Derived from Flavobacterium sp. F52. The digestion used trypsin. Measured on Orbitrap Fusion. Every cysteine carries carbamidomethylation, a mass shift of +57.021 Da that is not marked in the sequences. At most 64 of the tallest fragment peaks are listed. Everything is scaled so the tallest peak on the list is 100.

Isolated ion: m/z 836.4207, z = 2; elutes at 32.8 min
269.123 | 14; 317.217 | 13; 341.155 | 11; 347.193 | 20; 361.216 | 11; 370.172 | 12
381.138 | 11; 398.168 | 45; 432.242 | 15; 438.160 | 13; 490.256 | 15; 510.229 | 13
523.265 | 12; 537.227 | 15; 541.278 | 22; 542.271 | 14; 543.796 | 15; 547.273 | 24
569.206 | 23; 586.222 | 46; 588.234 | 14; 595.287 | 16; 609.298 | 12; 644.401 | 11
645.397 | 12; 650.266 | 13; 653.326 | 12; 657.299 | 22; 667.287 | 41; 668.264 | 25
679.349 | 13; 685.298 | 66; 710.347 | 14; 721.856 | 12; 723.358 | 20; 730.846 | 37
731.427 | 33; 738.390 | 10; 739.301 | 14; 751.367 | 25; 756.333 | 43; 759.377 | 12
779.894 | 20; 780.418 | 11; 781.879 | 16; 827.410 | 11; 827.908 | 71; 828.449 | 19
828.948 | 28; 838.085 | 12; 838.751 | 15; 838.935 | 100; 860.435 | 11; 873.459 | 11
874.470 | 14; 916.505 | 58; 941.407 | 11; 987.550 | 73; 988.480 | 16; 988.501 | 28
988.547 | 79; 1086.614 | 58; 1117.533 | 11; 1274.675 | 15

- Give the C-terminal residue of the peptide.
  K, that is, lysine.

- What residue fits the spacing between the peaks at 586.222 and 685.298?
  The residue mass of valine (V) is 99.068, which matches the gap of 99.076.

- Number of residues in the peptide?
  The peptide has 17 residues.

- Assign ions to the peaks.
  y3 = 317.217, y4 = 432.242, y6 = 644.401, y7 = 731.427, y9 = 916.505, y10 = 987.550, y11 = 1086.614, y13 = 1274.675, y15++ = 759.377, b3 = 269.123, b4 = 398.168, b6 = 586.222, b7 = 685.298, b8 = 756.333, b10 = 941.407, b4-NH3 = 381.138, b5-NH3 = 438.160, b6-NH3 = 569.206, b7-H2O = 667.287, b7-NH3 = 668.264, b8-NH3 = 739.301, a4 = 370.172, a7 = 657.299, precursor-H2O++ = 827.410, precursor-NH3++ = 827.908, y10 iso1 = 988.547

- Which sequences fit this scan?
  GPNEGMVAGQSLVDAVK - 0.99

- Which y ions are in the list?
  y3, y4, y6, y7, y9, y10, y11, y13 and y15.